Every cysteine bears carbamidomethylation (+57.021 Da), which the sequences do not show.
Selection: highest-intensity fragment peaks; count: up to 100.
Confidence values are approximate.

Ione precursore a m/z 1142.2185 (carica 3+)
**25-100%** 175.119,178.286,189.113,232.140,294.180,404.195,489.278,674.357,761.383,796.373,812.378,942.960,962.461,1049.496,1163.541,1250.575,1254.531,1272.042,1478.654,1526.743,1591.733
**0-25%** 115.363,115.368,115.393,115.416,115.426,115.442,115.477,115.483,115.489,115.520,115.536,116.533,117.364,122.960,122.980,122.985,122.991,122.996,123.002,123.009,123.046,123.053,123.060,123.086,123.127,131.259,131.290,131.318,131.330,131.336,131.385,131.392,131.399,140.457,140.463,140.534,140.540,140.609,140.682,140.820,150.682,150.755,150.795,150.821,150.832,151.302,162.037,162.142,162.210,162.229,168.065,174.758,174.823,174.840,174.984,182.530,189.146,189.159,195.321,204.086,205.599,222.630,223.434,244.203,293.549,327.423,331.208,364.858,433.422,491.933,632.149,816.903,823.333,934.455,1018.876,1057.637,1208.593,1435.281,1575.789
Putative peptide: GTVDPPSSAGPLETSSGPPVLGGNSNSNSSGGAGTVGR
Chance of being right: 0.90
Modifications: none | Formula: C139H226N44O57 | Theoretical neutral mass: 3423.6138 Da | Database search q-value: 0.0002 | Source protein: SH2B adapter protein 1 (SH2B1, Q9NRF2) | Position in protein: 174-211 | Organism: Homo sapiens | Observed mass: 3423.634 Da | Stretches of unproven order: G1-D4, P5-A9, G10-E13, T14-G17, P18-V20, G22-N24, N28-S29, G31-A33, G34-T35
Peak labels: y1 (175.119), y2 (232.140), int. PPV (294.180), y3 (331.208), y5 (489.278), y8 (674.357), y9 (761.383), y18++ (796.373), b9 (812.378), y21-NH3++ (934.455), y21++ (942.960), y11 (962.461), y12 (1049.496), y13 (1163.541), b13 (1208.593), y14 (1250.575), y17 (1478.654), y34++ (1526.743), y18 (1591.733)

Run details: The sample was obtained from Homo sapiens. Recorded for this sample: strain: U2OS; material: cells; genotype: overexpression of TMEM55B-GFP; extract: GFP immunoprecipitation, gel bands. Protease used: trypsin. Instrument: Orbitrap Fusion Lumos; fragmentation: HCD.